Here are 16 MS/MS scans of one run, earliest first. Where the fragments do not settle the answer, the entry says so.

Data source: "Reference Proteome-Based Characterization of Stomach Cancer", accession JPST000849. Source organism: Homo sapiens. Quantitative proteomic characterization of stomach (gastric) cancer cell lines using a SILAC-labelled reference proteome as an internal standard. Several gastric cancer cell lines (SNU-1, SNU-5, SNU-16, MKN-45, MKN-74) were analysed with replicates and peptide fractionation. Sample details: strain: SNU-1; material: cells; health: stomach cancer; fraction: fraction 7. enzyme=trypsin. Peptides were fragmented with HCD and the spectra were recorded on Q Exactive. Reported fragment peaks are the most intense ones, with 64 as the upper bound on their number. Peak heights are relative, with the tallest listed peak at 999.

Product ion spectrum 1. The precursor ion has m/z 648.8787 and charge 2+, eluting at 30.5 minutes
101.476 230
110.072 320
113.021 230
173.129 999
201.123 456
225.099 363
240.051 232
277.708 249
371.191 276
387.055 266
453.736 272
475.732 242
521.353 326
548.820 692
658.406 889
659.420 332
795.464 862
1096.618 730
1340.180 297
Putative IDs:
#1 TVSTLHHVLQR(+6) | 90%
PTMs: a heavy SILAC label on R11
Molecular formula: C50[13C]6H95N19O16
Calculated mass: 1295.7405 Da
Intensity explained: 67%
Organism: Homo sapiens
Measured neutral mass: 1295.743 Da
Order not shown by the fragments: T1-V2, S3-L5, V8-R11
Marked peaks: 521.353 is y4, 658.406 is y5, 795.464 is y6, 1096.618 is y9, 548.820 is y9(2+), 201.123 is b2, 371.191 is b4-H2O, 173.129 is a2, 110.072 is imm(H)

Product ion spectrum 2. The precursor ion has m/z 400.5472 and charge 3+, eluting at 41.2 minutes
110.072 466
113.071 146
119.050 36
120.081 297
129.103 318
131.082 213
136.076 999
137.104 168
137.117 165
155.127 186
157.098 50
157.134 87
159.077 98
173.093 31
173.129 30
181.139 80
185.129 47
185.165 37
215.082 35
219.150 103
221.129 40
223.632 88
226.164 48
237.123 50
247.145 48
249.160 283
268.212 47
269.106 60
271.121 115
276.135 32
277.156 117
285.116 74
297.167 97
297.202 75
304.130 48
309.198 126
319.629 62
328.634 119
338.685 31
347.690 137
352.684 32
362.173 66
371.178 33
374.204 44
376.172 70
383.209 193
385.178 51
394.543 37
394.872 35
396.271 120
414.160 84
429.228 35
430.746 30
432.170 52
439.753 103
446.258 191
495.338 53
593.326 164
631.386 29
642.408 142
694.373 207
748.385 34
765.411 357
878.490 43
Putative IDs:
#1 GTYLATFHQR(+6) | 99%
PTMs: a heavy SILAC label on R10
Molecular formula: C48[13C]6H80N16O15
Calculated mass: 1198.6190 Da
Intensity explained: 63%
Organism: Homo sapiens
Measured neutral mass: 1198.620 Da
Order not shown by the fragments: G1-T2
Marked peaks: 181.139 is y1, 309.198 is y2, 446.258 is y3, 223.632 is y3(2+), 593.326 is y4, 297.167 is y4(2+), 694.373 is y5, 347.690 is y5(2+), 765.411 is y6, 383.209 is y6(2+), 878.490 is y7, 439.753 is y7(2+), 159.077 is b2, 429.228 is y3-NH3, 338.685 is y5-H2O(2+), 748.385 is y6-NH3, 374.204 is y6-H2O(2+), 430.746 is y7-H2O(2+), 304.130 is b3-H2O, 131.082 is a2, 394.543 is precursor-H2O(3+), 394.872 is precursor-NH3(3+), 157.134 is internal LA-CO, 173.093 is internal AT, 185.129 is internal LA, 249.160 is internal YL-CO, 277.156 is internal YL, 110.072 is imm(H), 120.081 is imm(F), 136.076 is imm(Y)

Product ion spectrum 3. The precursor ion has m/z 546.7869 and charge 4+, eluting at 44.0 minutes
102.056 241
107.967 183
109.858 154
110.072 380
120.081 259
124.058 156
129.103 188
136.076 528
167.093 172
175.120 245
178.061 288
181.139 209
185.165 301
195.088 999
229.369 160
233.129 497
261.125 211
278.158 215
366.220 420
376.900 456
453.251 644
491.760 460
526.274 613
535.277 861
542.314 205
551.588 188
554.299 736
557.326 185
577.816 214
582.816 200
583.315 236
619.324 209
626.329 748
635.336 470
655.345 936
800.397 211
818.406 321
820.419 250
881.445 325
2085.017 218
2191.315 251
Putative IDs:
#1 GHLSR(+6)PEAQSLSPYTTSANR(+6) | 99%
PTMs: a heavy SILAC label on R5 and a heavy SILAC label on R20
Molecular formula: C79[13C]12H146N30O32
Calculated mass: 2183.1122 Da
Intensity explained: 71%
Organism: Homo sapiens
Measured neutral mass: 2183.118 Da
Order not shown by the fragments: G1-H2, S4-R5, P6-Q9, L11-S12, A18-N19
Marked peaks: 181.139 is y1, 366.220 is y3, 453.251 is y4, 554.299 is y5, 655.345 is y6, 818.406 is y7, 626.329 is y17(3+), 195.088 is b2, 557.326 is b5, 491.760 is b9(2+), 535.277 is b10(2+), 635.336 is b12(2+), 278.158 is y2-NH3, 800.397 is y7-H2O, 526.274 is b10-H2O(2+), 582.816 is b11-H2O(2+), 167.093 is a2, 233.129 is internal PY-CO, 261.125 is internal PY, 102.056 is imm(E), 110.072 is imm(H), 136.076 is imm(Y), 583.315 is b11-H2O(2+) iso1

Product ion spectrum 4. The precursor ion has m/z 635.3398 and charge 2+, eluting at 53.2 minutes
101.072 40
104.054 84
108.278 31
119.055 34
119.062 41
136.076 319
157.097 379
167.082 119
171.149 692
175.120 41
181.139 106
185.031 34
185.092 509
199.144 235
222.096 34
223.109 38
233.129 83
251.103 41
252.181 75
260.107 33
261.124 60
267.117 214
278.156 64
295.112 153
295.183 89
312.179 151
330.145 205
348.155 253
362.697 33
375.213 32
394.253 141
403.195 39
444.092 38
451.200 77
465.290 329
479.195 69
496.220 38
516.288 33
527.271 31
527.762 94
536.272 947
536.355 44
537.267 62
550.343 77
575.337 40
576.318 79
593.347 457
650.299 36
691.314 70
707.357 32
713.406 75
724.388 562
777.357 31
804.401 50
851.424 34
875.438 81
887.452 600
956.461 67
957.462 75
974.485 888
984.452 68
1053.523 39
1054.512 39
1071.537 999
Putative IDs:
#1 VVPSYMQAVNR(+6) | 99%
PTMs: a heavy SILAC label on R11
Molecular formula: C49[13C]6H90N16O16S
Calculated mass: 1268.6643 Da
Intensity explained: 85%
Organism: Homo sapiens
Measured neutral mass: 1268.665 Da
Order not shown by the fragments: none
Marked peaks: 181.139 is y1, 295.183 is y2, 394.253 is y3, 465.290 is y4, 593.347 is y5, 724.388 is y6, 362.697 is y6(2+), 887.452 is y7, 974.485 is y8, 1071.537 is y9, 536.272 is y9(2+), 199.144 is b2, 278.156 is y2-NH3, 576.318 is y5-NH3, 707.357 is y6-NH3, 957.462 is y8-NH3, 1053.523 is y9-H2O, 1054.512 is y9-NH3, 527.271 is y9-H2O(2+), 527.762 is y9-NH3(2+), 171.149 is a2, 157.097 is internal PS-CO, 167.082 is internal PS-H2O, 185.092 is internal PS, 223.109 is internal SY-CO, 251.103 is internal SY, 260.107 is internal MQ, 267.117 is internal YM-CO, 295.112 is internal YM, 330.145 is internal PSY-H2O, 348.155 is internal PSY, 479.195 is internal PSYM, 101.072 is imm(Q), 104.054 is imm(M), 136.076 is imm(Y)

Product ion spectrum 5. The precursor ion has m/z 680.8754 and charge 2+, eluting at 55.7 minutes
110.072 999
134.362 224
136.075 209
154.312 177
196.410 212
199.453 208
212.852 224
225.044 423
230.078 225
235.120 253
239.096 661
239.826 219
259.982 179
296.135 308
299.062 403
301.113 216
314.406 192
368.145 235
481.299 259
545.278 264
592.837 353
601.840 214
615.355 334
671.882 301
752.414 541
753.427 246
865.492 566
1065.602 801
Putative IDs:
#1 TGHSLLHTLYGR(+6) | 90%
PTMs: a heavy SILAC label on R12
Molecular formula: C54[13C]6H95N19O17
Calculated mass: 1359.7355 Da
Intensity explained: 37%
Organism: Homo sapiens
Measured neutral mass: 1359.736 Da
Order not shown by the fragments: T1-G2, S4-L5, T8-R12
Marked peaks: 615.355 is y5, 752.414 is y6, 865.492 is y7, 601.840 is y10(2+), 296.135 is b3, 592.837 is y10-H2O(2+), 110.072 is imm(H), 136.075 is imm(Y)

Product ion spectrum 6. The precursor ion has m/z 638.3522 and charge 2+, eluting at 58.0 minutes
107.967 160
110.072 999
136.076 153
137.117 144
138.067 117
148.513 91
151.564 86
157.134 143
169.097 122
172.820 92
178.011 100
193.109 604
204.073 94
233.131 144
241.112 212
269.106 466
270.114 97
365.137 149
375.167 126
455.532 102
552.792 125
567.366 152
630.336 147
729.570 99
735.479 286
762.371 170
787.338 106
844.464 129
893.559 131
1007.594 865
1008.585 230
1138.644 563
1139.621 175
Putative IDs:
#1 HMNSAGVLATLR(+6) | 75%
Measured neutral mass: 1274.690 Da
Marked peaks: 735.479 is y7, 893.559 is y9, 1007.594 is y10, 1138.644 is y11, 269.106 is b2, 365.137 is b3-H2O, 241.112 is a2, 110.072 is imm(H)

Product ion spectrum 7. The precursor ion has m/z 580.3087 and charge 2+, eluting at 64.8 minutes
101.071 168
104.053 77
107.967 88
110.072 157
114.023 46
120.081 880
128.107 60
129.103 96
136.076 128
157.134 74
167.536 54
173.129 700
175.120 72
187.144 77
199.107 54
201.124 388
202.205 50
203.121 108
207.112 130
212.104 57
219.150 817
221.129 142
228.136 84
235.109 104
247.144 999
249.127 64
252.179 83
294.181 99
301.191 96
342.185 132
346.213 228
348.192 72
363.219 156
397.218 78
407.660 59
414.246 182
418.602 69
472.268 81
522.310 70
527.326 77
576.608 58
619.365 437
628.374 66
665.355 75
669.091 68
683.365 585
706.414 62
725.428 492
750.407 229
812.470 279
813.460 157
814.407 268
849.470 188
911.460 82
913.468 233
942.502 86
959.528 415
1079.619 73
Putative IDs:
#1 VFVMPNGM(ox)LK(+8) | 50%
Measured neutral mass: 1158.603 Da
Marked peaks: 472.268 is y4, 683.365 is y6, 342.185 is y6(2+), 814.407 is y7, 913.468 is y8, 247.144 is b2, 346.213 is b3, 522.310 is y5-CH4SO, 619.365 is y6-CH4SO, 750.407 is y7-CH4SO, 849.470 is y8-CH4SO, 219.150 is a2, 104.053 is imm(M), 120.081 is imm(F)

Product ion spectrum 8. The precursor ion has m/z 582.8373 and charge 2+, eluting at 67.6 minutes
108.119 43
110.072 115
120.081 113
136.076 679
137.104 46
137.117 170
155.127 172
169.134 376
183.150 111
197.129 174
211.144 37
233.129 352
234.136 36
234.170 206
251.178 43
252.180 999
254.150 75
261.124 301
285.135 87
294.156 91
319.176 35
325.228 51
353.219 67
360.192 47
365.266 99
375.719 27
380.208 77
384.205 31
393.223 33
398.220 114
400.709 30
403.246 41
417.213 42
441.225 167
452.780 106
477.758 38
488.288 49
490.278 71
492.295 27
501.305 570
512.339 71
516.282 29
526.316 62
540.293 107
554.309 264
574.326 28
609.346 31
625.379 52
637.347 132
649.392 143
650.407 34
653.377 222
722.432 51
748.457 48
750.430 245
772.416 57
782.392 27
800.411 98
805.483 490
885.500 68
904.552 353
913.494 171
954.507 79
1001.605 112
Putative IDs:
#1 YPVGVHFLPK(+8) | 99%
PTMs: a heavy SILAC label on K10
Molecular formula: C52[13C]6H85N11[15N]2O12
Calculated mass: 1163.6583 Da
Intensity explained: 81%
Organism: Homo sapiens
Measured neutral mass: 1163.660 Da
Order not shown by the fragments: H6-F7
Marked peaks: 155.127 is y1, 252.180 is y2, 365.266 is y3, 649.392 is y5, 748.457 is y6, 805.483 is y7, 403.246 is y7(2+), 904.552 is y8, 452.780 is y8(2+), 1001.605 is y9, 501.305 is y9(2+), 261.124 is b2, 360.192 is b3, 417.213 is b4, 516.282 is b5, 800.411 is b7, 400.709 is b7(2+), 913.494 is b8, 137.117 is y1-H2O, 234.170 is y2-H2O, 233.129 is a2, 488.288 is a5, 772.416 is a7, 885.500 is a8, 574.326 is precursor-NH3(2+), 169.134 is internal PV-CO, 183.150 is internal LP-CO, 197.129 is internal PV, 211.144 is internal LP, 254.150 is internal PVG, 285.135 is internal HF, 294.156 is internal GVH, 353.219 is internal PVGV, 384.205 is internal VHF, 393.223 is internal VGVH, 398.220 is internal HFL, 441.225 is internal GVHF, 490.278 is internal PVGVH, 637.347 is internal PVGVHF, 110.072 is imm(H), 120.081 is imm(F), 136.076 is imm(Y)

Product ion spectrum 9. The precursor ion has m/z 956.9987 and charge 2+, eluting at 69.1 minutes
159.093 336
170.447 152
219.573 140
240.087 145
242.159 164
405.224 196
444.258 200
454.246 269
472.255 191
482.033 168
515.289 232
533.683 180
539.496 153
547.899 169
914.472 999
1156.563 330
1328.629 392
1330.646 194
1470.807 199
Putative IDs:
#1 LAWTLTANQPSSQATTSK(+8) | 90%
PTMs: a heavy SILAC label on K18
Molecular formula: C76[13C]6H133N21[15N]2O29
Calculated mass: 1911.9782 Da
Intensity explained: 65%
Organism: Homo sapiens
Measured neutral mass: 1911.983 Da
Order not shown by the fragments: L1-T4, T6-A7, N8-Q9, P10-Q13, S17-K18
Marked peaks: 242.159 is y2, 444.258 is y4, 515.289 is y5, 914.472 is y9, 1156.563 is y11, 1328.629 is y13, 472.255 is b4, 454.246 is b4-H2O, 159.093 is imm(W)

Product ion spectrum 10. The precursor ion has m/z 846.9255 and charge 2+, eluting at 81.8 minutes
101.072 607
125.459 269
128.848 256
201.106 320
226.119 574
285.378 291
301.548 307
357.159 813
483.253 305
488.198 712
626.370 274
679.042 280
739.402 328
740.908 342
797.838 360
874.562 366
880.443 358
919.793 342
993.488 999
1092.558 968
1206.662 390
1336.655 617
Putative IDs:
#1 MPQMIVNWQQQQR(+6) | 70%
Measured neutral mass: 1691.836 Da
Marked peaks: 993.488 is y7, 1092.558 is y8, 357.159 is b3, 488.198 is b4, 201.106 is a2, 101.072 is imm(Q)

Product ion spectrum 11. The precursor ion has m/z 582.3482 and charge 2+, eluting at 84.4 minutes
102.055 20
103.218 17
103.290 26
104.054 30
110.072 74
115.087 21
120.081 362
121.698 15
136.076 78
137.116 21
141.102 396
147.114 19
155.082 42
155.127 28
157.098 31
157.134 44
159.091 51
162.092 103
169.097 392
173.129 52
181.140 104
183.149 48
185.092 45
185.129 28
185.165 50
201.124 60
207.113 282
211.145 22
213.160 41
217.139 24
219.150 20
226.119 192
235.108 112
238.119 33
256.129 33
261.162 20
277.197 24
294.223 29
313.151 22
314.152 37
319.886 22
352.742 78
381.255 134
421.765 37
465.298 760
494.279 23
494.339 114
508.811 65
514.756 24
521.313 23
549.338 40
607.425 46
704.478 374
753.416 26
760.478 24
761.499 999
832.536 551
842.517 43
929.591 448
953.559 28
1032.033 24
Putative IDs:
#1 FSPAGPILSIR(+6) | 99%
PTMs: a heavy SILAC label on R11
Molecular formula: C48[13C]6H88N14O14
Calculated mass: 1162.6806 Da
Intensity explained: 85%
Measured neutral mass: 1162.682 Da
Order not shown by the fragments: none
Marked peaks: 181.140 is y1, 294.223 is y2, 381.255 is y3, 494.339 is y4, 607.425 is y5, 704.478 is y6, 352.742 is y6(2+), 761.499 is y7, 832.536 is y8, 929.591 is y9, 465.298 is y9(2+), 508.811 is y10(2+), 235.108 is b2, 277.197 is y2-NH3, 314.152 is b3-H2O, 207.113 is a2, 141.102 is internal PA-CO, 155.082 is internal GP, 157.098 is internal SP-CO, 169.097 is internal PA, 173.129 is internal LS-CO, 183.149 is internal PI-CO, 185.092 is internal SP, 201.124 is internal LS, 211.145 is internal PI, 226.119 is internal PAG, 238.119 is internal SPA-H2O, 256.129 is internal SPA, 313.151 is internal SPAG, 549.338 is internal PAGPIL, 120.081 is imm(F)

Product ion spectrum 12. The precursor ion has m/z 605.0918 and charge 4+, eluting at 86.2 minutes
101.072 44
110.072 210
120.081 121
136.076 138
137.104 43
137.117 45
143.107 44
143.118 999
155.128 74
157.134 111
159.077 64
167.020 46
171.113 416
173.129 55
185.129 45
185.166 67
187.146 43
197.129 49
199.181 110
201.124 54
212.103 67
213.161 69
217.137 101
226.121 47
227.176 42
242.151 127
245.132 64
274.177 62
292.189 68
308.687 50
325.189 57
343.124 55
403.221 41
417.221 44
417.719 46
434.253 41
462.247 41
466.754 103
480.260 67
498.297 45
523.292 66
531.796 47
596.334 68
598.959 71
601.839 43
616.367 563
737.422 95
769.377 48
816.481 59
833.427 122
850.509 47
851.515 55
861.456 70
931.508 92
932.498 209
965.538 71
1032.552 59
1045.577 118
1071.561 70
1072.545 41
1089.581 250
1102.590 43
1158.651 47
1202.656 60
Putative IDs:
#1 GLAIQHPGTQVLIGTDSIPNLHK(+8) | 99%
PTMs: a heavy SILAC label on K23
Molecular formula: C101[13C]6H177N29[15N]2O32
Calculated mass: 2416.3318 Da
Intensity explained: 65%
Organism: Homo sapiens
Measured neutral mass: 2416.338 Da
Order not shown by the fragments: G1-L2, I4-V11, S17-I18, P19-L21
Marked peaks: 155.128 is y1, 292.189 is y2, 616.367 is y5, 308.687 is y5(2+), 816.481 is y7, 931.508 is y8, 1032.552 is y9, 1089.581 is y10, 1202.656 is y11, 601.839 is y11(2+), 171.113 is b2, 242.151 is b3, 1102.590 is b11, 137.117 is y1-H2O, 274.177 is y2-H2O, 1071.561 is y10-H2O, 1072.545 is y10-NH3, 143.118 is a2, 157.134 is internal LA-CO, 159.077 is internal GT, 173.129 is internal SI-CO, 185.129 is internal LA, 185.166 is internal VL-CO, 199.181 is internal LI-CO, 201.124 is internal SI, 212.103 is internal PN, 213.161 is internal VL, 227.176 is internal LI, 325.189 is internal IPN, 462.247 is internal PNLH, 101.072 is imm(Q), 110.072 is imm(H)

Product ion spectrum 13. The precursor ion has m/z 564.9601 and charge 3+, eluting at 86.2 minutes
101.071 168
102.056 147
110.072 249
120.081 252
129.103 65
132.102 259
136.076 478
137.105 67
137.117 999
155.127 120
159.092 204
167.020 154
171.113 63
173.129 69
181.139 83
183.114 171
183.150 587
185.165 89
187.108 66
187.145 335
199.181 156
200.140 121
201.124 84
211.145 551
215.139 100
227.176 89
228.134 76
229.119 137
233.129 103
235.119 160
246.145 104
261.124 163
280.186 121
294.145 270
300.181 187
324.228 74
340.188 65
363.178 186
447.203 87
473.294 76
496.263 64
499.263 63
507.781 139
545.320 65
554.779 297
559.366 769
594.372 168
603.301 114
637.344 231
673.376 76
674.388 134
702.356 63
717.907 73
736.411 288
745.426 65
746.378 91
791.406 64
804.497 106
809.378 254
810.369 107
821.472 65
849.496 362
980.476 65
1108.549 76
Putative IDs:
#1 K(+8)YPYWPHQPIENL | 95%
PTMs: a heavy SILAC label on K1
Molecular formula: C76[13C]6H113N17[15N]2O20
Calculated mass: 1691.8551 Da
Intensity explained: 23%
Organism: Homo sapiens
Measured neutral mass: 1691.858 Da
Order not shown by the fragments: K1-Y2, P3-W5, P6-Q8, I10-E11
Marked peaks: 132.102 is y1, 246.145 is y2, 300.181 is b2, 746.378 is b5, 1108.549 is b8, 554.779 is b8(2+), 603.301 is b9(2+), 228.134 is y2-H2O, 229.119 is y2-NH3, 101.071 is imm(Q), 102.056 is imm(E), 110.072 is imm(H), 136.076 is imm(Y), 159.092 is imm(W)

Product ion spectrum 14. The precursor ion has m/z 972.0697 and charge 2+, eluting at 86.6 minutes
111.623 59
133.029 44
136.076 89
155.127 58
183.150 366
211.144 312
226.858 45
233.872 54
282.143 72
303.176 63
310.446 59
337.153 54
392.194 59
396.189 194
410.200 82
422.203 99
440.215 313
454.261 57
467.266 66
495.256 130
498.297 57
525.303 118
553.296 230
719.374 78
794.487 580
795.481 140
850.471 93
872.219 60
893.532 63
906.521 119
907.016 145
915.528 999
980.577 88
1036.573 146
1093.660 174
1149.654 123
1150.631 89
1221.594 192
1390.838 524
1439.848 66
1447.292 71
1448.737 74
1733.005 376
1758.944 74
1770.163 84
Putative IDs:
#1 IPPSSAPTVLSVPAGTTIVK(+8) | 90%
PTMs: a heavy SILAC label on K20
Molecular formula: C82[13C]6H151N19[15N]2O27
Calculated mass: 1942.1230 Da
Intensity explained: 67%
Organism: Homo sapiens
Measured neutral mass: 1942.125 Da
Order not shown by the fragments: P3-A6, P7-V9, S11-V12, P13-V19
Marked peaks: 155.127 is y1, 794.487 is y8, 980.577 is y10, 1093.660 is y11, 1390.838 is y14, 1733.005 is y18, 915.528 is y19(2+), 211.144 is b2, 553.296 is b6, 850.471 is b9, 1149.654 is b12, 906.521 is y19-H2O(2+), 907.016 is y19-NH3(2+), 183.150 is a2, 525.303 is a6, 282.143 is internal PPS, 440.215 is internal PPSSA

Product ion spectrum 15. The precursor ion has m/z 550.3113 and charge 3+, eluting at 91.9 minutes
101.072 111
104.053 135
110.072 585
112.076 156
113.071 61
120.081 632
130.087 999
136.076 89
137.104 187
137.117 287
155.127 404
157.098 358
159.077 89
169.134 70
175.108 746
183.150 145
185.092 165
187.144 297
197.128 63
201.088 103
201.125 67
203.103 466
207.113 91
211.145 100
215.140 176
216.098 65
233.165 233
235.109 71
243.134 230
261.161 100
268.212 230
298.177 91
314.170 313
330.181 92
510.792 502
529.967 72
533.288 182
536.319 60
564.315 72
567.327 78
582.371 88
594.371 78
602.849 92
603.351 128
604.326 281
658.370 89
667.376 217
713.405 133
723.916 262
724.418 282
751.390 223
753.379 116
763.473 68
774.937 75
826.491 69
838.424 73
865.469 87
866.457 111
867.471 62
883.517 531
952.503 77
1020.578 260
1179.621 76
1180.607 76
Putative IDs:
#1 TTIEAIHGLMSQVIK(+8) | 99%
PTMs: a heavy SILAC label on K15
Molecular formula: C66[13C]6H125N17[15N]2O22S
Calculated mass: 1647.9109 Da
Intensity explained: 57%
Organism: Homo sapiens
Measured neutral mass: 1647.912 Da
Order not shown by the fragments: A5-I6, S11-V13
Marked peaks: 155.127 is y1, 268.212 is y2, 582.371 is y5, 713.405 is y6, 826.491 is y7, 883.517 is y8, 1020.578 is y9, 510.792 is y9(2+), 602.849 is y11(2+), 667.376 is y12(2+), 723.916 is y13(2+), 203.103 is b2, 137.117 is y1-H2O, 658.370 is y12-H2O(2+), 185.092 is b2-H2O, 298.177 is b3-H2O, 175.108 is a2, 187.144 is internal TI-CO, 197.128 is internal TI-H2O, 201.088 is internal EA, 215.140 is internal TI, 216.098 is internal SQ, 243.134 is internal IE, 314.170 is internal IEA, 101.072 is imm(Q), 104.053 is imm(M), 110.072 is imm(H), 603.351 is y11(2+) iso1, 724.418 is y13(2+) iso1

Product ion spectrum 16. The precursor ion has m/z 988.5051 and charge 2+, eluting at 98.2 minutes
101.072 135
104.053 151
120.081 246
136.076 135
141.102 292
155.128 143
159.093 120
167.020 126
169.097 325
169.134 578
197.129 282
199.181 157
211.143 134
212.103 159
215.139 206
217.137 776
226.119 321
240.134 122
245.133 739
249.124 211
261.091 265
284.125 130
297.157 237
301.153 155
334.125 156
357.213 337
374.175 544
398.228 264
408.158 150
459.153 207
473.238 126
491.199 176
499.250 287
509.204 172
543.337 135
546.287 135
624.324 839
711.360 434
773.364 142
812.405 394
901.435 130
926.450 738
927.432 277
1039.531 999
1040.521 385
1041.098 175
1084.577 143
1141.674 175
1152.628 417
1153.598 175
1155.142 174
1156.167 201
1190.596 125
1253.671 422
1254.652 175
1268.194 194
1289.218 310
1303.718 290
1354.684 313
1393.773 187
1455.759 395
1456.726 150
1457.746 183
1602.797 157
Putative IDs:
#1 IMEFTTTLLNTSPEGWK(+8) | 99%
PTMs: a heavy SILAC label on K17
Molecular formula: C83[13C]6H138N18[15N]2O28S
Calculated mass: 1974.9852 Da
Intensity explained: 52%
Organism: Homo sapiens
Measured neutral mass: 1974.996 Da
Order not shown by the fragments: I1-M2, P13-E14, G15-W16
Marked peaks: 155.128 is y1, 398.228 is y3, 624.324 is y5, 711.360 is y6, 812.405 is y7, 926.450 is y8, 1039.531 is y9, 1152.628 is y10, 1253.671 is y11, 1455.759 is y13, 245.133 is b2, 374.175 is b3, 217.137 is a2, 197.129 is internal TL-H2O, 215.139 is internal TL, 249.124 is internal FT, 261.091 is internal ME, 284.125 is internal PEG, 408.158 is internal MEF, 509.204 is internal MEFT, 104.053 is imm(M), 120.081 is imm(F), 159.093 is imm(W)